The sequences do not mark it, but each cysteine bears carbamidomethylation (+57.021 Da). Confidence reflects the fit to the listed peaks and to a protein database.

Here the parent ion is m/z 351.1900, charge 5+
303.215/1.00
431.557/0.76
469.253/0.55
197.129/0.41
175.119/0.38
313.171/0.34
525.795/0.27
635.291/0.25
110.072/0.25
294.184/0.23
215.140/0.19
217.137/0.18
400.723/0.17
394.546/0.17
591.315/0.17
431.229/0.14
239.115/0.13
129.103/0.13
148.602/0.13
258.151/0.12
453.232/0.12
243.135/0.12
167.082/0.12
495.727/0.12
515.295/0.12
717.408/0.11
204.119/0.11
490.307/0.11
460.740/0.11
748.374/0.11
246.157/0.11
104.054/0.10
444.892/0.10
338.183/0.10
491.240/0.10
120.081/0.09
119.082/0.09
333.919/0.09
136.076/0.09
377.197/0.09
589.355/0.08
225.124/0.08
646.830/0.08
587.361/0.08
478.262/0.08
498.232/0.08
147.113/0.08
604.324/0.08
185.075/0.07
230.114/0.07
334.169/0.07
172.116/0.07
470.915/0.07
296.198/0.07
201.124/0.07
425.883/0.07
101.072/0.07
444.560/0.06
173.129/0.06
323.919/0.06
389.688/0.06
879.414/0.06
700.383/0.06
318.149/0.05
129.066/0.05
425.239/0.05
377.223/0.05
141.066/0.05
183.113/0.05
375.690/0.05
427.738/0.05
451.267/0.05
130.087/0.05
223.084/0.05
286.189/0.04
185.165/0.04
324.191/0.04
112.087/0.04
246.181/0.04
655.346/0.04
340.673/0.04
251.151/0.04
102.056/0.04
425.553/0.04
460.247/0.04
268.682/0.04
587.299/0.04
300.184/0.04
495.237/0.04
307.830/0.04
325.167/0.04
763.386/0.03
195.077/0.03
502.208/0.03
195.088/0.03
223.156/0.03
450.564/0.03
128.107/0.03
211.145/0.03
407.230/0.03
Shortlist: {"ELVTQMIHREPDKR": "99%"}
Molecular formula: C74H126N24O23S; Calculated monoisotopic mass: 1750.9148 Da; Precursor mass error: -0.7 ppm; Intensity explained: 45%; Backbone bonds with an ion: 10 of 13; Source protein: Phosphoinositide 3-kinase regulatory subunit 4 (PIK3R4, Q99570); Residues: 288-301; Taxon: Homo sapiens
What each peak is: 101.072 -> Imm-Q, 102.056 -> a1, 104.054 -> Imm-M, 110.072 -> Imm-H, 112.087 -> Imm-R-NH3, 173.129 -> internal-VT-CO, 175.119 -> y1, 183.113 -> internal-VT-H2O, 201.124 -> internal-VT, 215.140 -> a2, 223.156 -> internal-IH-CO, 225.124 -> b2-H2O, 230.114 -> internal-TQ, 243.135 -> b2, 251.151 -> internal-IH, 258.151 -> y4²⁺, 286.189 -> y2-NH3, 303.215 -> y2, 313.171 -> y7³⁺, 324.191 -> b3-H2O, 394.546 -> y9³⁺, 400.723 -> y6²⁺, 425.239 -> b4-H2O, 460.247 -> y7-H2O²⁺, 460.740 -> y7-NH3²⁺, 469.253 -> y7²⁺, 470.915 -> y11³⁺, 498.232 -> internal-REPD, 515.295 -> y4, 525.795 -> y8²⁺, 591.315 -> y9²⁺, 646.830 -> y10-NH3²⁺, 655.346 -> y10²⁺

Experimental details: The analysed material came from Homo sapiens. Recorded for this sample: material: bladder tissue; method: LC-MS/MS, Q Exactive HF. Cleavage enzyme: trypsin. The technique used to fragment the peptides was HCD.